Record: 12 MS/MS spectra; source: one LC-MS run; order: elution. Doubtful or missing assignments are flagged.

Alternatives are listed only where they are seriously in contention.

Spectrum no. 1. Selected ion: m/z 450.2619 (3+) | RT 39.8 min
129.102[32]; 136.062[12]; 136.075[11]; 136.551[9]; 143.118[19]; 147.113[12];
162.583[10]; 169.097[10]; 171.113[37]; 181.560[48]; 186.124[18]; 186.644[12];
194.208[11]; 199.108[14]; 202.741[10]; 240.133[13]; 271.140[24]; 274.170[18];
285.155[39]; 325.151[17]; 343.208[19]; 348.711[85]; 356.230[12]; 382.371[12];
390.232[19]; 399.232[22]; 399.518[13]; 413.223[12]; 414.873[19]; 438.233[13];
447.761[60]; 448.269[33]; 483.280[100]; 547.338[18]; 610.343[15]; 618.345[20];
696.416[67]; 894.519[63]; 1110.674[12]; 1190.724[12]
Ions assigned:
143.118 → a2+
169.097 → int AP
171.113 → b2+
199.108 → int PT
271.140 → int GNV
285.155 → b3+
343.208 → y3+
348.711 → y6++
390.232 → y7-H2O++
399.232 → y7++
438.233 → b5-NH3+
447.761 → y8++
483.280 → y9++
618.345 → y12++
696.416 → y6+
894.519 → y8+
Call: LGNVAPTPAK[Carbamidomethyl]PAR
Assignment confidence: moderate, 70%
Other possibilities: other - very low, 30%

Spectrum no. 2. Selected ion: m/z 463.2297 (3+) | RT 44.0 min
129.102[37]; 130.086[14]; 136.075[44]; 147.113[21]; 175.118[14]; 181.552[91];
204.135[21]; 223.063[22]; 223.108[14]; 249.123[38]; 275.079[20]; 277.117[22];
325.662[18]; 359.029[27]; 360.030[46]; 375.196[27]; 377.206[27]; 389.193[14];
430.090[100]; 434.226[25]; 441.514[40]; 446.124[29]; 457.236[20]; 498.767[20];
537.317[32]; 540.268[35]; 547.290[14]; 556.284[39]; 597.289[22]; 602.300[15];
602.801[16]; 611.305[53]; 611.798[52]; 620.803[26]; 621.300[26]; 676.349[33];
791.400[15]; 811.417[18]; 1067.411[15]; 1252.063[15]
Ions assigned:
129.102 → y1-H2O+
130.086 → y1-NH3+
136.075 → immonium Y
147.113 → y1+
249.123 → a2+
277.117 → b2+
377.206 → y3+
389.193 → b6++
498.767 → y8++
540.268 → y4+
547.290 → y9-H2O++
556.284 → y9++
611.305 → y5+
611.798 → y10-H2O++
620.803 → y10++
621.300 → b10++
811.417 → y7+
Call: FEDK[Carbamidomethyl]TVAYTEK
Assignment confidence: moderate, 70%
Other possibilities: FED[Carbamidomethyl]KTVAYTEK - very low, 5%; other - very low, 25%

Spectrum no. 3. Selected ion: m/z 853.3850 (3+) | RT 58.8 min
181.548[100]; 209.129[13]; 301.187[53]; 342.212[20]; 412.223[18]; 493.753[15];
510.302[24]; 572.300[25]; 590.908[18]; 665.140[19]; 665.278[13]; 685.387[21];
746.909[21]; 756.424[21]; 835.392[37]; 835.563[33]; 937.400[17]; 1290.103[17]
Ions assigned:
301.187 → y2+
342.212 → b4+
412.223 → y3-H2O+
510.302 → b6+
572.300 → y5+
685.387 → y6+
756.424 → y7+
Call: KAAAPAPEEEM[Oxidation]DEC[Carbamidomethyl]EQALAAEPK[Carbamidomethyl]
Assignment confidence: very low, 35%
Other possibilities: other - moderate, 65%

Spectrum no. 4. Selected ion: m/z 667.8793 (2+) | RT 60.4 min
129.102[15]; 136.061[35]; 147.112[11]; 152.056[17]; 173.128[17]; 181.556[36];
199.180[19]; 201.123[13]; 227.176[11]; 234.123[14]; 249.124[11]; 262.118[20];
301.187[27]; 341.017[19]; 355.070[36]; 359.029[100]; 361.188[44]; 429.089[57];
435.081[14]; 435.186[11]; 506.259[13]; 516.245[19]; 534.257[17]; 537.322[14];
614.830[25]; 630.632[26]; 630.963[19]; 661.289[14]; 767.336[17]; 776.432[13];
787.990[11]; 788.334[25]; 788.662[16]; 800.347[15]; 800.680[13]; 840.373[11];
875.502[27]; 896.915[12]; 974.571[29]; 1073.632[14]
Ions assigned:
129.102 → y1-H2O+
147.112 → y1+
234.123 → a2+
262.118 → b2+
361.188 → b3+
537.322 → y9++
776.432 → y6+
875.502 → y7+
974.571 → y8+
1073.632 → y9+
Call: NFVVVM[Oxidation]VTK[Carbamidomethyl]PK
Assignment confidence: very low, 30%
Other possibilities: other - moderate, 70%

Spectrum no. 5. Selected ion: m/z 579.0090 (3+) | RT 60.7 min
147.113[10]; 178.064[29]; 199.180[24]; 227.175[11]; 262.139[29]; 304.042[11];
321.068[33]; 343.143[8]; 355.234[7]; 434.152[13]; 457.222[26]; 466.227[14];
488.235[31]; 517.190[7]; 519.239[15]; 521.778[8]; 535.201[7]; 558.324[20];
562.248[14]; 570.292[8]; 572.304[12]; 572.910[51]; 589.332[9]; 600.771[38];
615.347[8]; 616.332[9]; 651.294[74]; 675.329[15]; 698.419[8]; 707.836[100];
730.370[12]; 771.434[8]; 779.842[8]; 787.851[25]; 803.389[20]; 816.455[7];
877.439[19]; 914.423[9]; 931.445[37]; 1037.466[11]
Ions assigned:
147.113 → y1+
558.324 → y5+
771.434 → y7+
Call: [Carbamidomethyl]-ATLVKPTPVNVPVSQK
Assignment confidence: very low, 20%
Other possibilities: ATLVK[Carbamidomethyl]PTPVNVPVSQK - very low, 15%; other - moderate, 65%

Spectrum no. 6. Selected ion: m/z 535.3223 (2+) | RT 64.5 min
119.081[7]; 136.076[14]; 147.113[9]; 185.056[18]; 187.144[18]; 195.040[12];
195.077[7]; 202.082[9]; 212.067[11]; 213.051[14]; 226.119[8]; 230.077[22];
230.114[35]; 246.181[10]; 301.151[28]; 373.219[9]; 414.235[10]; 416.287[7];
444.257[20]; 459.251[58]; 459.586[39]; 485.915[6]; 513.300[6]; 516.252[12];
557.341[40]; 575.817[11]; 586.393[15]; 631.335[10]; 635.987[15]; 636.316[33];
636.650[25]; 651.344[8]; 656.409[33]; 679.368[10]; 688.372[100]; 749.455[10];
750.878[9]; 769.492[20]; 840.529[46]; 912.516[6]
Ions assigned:
230.114 → b2+
301.151 → b3+
373.219 → y3+
414.235 → b4+
444.257 → y4+
513.300 → b5+
557.341 → y5+
656.409 → y6+
769.492 → y7+
840.529 → y8+
Call: TQALVLAPTR
Assignment confidence: very high, 99%

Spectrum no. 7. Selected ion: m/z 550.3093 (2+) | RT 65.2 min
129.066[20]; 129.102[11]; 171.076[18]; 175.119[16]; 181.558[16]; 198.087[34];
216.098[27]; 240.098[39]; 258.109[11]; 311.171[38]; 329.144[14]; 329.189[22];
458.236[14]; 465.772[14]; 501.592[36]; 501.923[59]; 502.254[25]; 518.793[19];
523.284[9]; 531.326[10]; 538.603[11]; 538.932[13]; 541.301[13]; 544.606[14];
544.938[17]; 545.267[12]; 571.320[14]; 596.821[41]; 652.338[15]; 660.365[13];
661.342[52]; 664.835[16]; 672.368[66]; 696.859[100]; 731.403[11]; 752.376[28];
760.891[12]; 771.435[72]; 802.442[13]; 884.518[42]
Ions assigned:
175.119 → y1+
198.087 → b2-H2O+
216.098 → b2+
311.171 → b3-H2O+
329.189 → y3+
458.236 → y4+
541.301 → p-H2O++
571.320 → y5+
672.368 → y6+
884.518 → y8+
Call: [Carbamidomethyl]-GTIVTIEGPR
Assignment confidence: low, 60%
Other possibilities: other - low, 40%

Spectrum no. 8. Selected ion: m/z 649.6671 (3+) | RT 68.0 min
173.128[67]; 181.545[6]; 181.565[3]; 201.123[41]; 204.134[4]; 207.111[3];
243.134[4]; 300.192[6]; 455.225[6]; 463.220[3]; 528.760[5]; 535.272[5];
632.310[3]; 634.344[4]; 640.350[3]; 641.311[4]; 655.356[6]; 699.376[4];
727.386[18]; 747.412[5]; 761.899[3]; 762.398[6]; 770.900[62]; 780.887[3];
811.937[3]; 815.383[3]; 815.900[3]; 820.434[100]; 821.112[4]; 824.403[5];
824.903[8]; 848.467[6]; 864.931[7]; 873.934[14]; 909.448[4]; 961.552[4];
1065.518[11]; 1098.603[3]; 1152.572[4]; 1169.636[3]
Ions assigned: no assignments
Call: no reliable match

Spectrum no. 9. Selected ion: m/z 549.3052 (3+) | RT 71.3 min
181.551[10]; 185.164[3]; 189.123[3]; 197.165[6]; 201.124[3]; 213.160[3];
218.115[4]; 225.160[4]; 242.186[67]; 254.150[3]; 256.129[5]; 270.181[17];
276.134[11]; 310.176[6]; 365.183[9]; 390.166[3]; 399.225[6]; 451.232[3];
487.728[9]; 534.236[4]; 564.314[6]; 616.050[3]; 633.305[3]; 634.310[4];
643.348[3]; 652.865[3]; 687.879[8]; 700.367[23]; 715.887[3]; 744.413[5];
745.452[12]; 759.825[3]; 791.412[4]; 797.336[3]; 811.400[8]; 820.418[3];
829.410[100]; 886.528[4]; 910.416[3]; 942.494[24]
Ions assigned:
201.124 → y2-NH3+
254.150 → b3-H2O+
643.348 → y11-H2O++
687.879 → y12++
744.413 → y13++
Call: ASLAETDK[Carbamidomethyl]ITLEVAK
Assignment confidence: very low, 15%
Other possibilities: ASLAE[Carbamidomethyl]TDKITLEVAK - very low, 5%; ASLAETDKITLE[Carbamidomethyl]VAK - very low, 5%; ASLAETD[Carbamidomethyl]KITLEVAK - very low, 5%; other - moderate, 70%

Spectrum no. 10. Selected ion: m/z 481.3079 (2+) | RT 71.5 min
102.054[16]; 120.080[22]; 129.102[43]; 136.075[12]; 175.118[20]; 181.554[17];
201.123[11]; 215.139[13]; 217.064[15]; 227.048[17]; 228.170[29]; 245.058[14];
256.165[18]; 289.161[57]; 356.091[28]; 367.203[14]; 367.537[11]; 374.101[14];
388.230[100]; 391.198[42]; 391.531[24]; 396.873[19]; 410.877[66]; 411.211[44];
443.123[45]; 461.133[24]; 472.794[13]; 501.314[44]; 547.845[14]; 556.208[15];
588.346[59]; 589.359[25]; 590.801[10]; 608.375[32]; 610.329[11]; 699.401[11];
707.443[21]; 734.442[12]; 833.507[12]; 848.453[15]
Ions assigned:
120.080 → immonium F
129.102 → y1-H2O+
228.170 → b2+
472.794 → p-NH3++
734.442 → y6+
833.507 → y7+
Call: KVVDFLLK
Assignment confidence: very low, 20%
Other possibilities: KVFDIVLK - very low, 10%; other - moderate, 70%

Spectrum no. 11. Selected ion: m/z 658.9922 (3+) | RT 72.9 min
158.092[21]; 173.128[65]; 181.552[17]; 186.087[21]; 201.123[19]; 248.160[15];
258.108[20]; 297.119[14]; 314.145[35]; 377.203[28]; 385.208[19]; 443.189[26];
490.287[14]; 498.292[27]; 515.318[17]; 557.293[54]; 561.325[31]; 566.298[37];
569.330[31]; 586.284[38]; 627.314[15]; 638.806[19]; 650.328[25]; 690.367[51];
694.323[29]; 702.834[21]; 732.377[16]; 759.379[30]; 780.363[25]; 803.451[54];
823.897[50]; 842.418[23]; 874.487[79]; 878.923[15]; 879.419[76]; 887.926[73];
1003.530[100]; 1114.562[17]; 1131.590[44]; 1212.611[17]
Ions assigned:
158.092 → y1-NH3+
173.128 → a2+
201.123 → b2+
638.806 → y10++
694.323 → y11-NH3++
702.834 → y11++
759.379 → y12++
823.897 → y13++
878.923 → y14-H2O++
879.419 → y14-NH3++
887.926 → y14++
Call: SIQEIQELDK[Carbamidomethyl]DDESLR
Assignment confidence: very low, 10%
Other possibilities: SIQEIQELDKDDE[Carbamidomethyl]SLR - very low, 5%; SIQEIQELDKDD[Carbamidomethyl]ESLR - very low, 5%; SIQEIQELDKD[Carbamidomethyl]DESLR - very low, 5%; other - moderate, 75%

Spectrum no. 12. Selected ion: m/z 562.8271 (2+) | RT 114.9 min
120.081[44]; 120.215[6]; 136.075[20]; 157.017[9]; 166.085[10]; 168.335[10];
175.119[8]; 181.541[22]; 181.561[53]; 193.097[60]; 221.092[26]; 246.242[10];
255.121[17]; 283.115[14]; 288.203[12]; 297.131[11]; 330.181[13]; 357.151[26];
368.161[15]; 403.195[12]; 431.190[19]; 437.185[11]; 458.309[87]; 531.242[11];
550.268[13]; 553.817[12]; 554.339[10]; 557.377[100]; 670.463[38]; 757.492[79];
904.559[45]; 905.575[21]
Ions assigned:
120.081 → immonium F
136.075 → immonium Y
175.119 → y1+
193.097 → a2+
221.092 → b2+
288.203 → y2+
368.161 → b3+
437.185 → b4-H2O+
458.309 → y4+
550.268 → b5-H2O+
553.817 → p-H2O++
557.377 → y5+
670.463 → y6+
757.492 → y7+
904.559 → y8+
Call: GYFSLVGLLR
Assignment confidence: very high, 99%

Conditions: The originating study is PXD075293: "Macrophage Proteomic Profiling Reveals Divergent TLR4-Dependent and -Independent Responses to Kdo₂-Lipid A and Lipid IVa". Sample from Mus musculus. Conditions of this sample: strain: immortalized bone-marrow-derived macrophages (iBMDM); material: cells; genotype: wild type; treatment: Pam3CSK4 priming then transfected Kdo2-lipid A (double stimulation); time: 6 h priming then 24 h transfection. Digested with trypsin. Instrument: LTQ Orbitrap Elite (fragmentation by HCD).